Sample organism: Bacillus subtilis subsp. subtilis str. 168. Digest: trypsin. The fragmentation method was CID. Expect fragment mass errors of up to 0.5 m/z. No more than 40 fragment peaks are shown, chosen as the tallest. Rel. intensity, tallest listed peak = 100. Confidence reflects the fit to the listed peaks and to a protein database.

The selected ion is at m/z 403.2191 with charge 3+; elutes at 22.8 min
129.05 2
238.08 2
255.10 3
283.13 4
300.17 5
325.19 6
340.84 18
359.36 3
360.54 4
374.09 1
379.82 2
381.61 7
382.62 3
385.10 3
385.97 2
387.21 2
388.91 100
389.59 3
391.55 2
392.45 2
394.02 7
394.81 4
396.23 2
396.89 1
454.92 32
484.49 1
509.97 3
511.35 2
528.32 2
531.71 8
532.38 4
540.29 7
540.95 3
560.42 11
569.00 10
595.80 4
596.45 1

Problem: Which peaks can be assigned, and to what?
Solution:
340.84 y5^2
454.92 y7^2
540.29 y8^2
569.00 y9^2
300.17 b3
528.32 b5

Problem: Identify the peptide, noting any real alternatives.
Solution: AGK[Carbamyl]VEYRVDK
Probability: 0.85
Alternatives: [Carbamyl]-AGKVEYRVDK - 0.05
The fragments leave the site open.